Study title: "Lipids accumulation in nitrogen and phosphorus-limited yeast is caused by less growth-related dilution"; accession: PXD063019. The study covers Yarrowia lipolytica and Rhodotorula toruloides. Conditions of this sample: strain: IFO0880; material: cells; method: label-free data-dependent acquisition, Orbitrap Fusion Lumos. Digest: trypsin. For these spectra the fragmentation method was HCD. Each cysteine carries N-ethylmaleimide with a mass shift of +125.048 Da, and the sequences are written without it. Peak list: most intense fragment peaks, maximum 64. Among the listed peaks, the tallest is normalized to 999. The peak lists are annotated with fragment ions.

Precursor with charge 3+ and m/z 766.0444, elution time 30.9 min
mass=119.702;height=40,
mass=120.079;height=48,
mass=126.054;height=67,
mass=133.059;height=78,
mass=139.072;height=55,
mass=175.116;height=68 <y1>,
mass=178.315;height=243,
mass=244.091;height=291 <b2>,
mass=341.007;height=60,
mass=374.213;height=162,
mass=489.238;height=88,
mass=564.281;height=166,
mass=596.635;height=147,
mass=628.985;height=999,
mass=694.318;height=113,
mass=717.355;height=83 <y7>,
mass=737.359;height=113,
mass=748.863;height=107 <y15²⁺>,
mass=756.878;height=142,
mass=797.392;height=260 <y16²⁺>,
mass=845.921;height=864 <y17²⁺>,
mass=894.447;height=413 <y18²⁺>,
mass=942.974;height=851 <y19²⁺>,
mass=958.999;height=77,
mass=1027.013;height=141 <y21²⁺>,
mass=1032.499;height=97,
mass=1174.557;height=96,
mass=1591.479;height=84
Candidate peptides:
  DQPAPPPPPPKPDSSAPSSSSPR (90%)
Molecular formula: C99H154N28O35; Calculated mass: 2295.1131 Da; Mass error: -0.8 ppm; Species: Rhodotorula toruloides